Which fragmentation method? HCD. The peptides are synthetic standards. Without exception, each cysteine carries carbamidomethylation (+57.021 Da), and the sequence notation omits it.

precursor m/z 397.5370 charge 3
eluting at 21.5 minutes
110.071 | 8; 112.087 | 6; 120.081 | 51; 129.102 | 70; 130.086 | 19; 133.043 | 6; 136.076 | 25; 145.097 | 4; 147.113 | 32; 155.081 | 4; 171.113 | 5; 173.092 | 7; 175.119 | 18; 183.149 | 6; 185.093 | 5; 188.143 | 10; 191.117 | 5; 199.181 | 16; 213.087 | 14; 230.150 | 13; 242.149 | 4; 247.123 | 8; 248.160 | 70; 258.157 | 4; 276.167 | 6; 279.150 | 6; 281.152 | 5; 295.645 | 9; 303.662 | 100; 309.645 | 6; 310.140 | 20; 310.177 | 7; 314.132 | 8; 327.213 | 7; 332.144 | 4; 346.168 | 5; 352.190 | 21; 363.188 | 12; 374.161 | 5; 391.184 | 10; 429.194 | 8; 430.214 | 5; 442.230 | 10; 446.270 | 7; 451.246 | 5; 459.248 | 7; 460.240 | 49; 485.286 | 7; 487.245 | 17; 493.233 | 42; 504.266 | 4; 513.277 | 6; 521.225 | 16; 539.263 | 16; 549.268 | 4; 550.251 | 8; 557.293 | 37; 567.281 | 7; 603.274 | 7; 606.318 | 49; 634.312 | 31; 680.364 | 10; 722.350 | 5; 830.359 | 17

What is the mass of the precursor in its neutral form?
The neutral mass is 1189.589 Da, from (m/z − 1.00728) × 3.

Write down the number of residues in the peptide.
A total of 10 residues.

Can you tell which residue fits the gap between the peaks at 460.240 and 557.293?
With a residue mass of 97.053, proline (P) matches the gap of 97.053.

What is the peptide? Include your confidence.
LGRCFPPDTK (0.99)

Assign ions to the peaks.
immonium R-NH3 112.09, immonium F 120.08, y1-H2O 129.10, y1-NH3 130.09, immonium C(cam) 133.04, y1 147.11, b2 171.11, y3-H2O(2+) 173.09, y2-H2O 230.15, y2 248.16, y5(2+) 279.15, internal PPD 310.14, internal PDT 314.13, b3 327.21, y3 363.19, internal GRC 374.16, y4-H2O 442.23, a4 459.25, y4 460.24, b4 487.25, y9(2+) 539.26, y5 557.29, a5 606.32, b5 634.31

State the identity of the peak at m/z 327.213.
m/z 327.213 is b3: the first 3 residues (LGR), charge 1+.

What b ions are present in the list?
b2, b3, b4 and b5.

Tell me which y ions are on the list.
y1, y2, y3, y4, y5 and y9.

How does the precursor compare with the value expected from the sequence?
The calculated value is m/z 397.5377, and the resulting error is -1.9 ppm.